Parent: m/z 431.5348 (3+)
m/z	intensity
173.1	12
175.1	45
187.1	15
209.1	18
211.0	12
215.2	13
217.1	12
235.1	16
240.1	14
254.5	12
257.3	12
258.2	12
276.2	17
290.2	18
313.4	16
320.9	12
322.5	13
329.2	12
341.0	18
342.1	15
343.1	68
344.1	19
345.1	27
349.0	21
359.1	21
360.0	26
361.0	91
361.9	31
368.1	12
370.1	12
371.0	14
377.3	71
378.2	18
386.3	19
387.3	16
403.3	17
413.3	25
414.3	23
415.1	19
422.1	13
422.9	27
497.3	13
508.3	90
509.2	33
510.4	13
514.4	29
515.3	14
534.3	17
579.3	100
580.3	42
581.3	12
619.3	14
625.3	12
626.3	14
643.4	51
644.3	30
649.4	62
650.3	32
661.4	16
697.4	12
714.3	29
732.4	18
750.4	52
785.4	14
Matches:
- KQEQEAAMSDR: 99%
Formula: C50H85N17O21S | Mass error: -0.1 ppm | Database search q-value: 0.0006 | Neutral mass: 1291.583 Da | Order taken from the database: K1-E3
Annotated peaks:
ion	m/z
y1	175.1
y2	290.2
y3	377.3
y4	508.3
y5	579.3
b3	386.3
b4	514.4
b5	643.4
b5^2	322.5
b6	714.3
b7	785.4
b2-NH3	240.1
b4-NH3	497.3
b5-H2O	625.3
y3+i	378.2
y4+i	509.2
y5+i	580.3

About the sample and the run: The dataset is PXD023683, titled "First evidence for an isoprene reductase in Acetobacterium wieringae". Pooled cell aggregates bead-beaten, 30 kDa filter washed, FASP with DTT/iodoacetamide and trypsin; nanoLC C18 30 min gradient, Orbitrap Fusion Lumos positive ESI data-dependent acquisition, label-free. Experimental condition: organism: enrichment culture (Acetobacterium wieringae and Comamonas sp.); material: cells; medium: H2/bicarbonate minimal medium; treatment: isoprene; time: 10 days. Proteins were digested with trypsin. MS instrument: Orbitrap Fusion Lumos | fragmentation: HCD. Fragment m/z values are accurate only to about 0.5.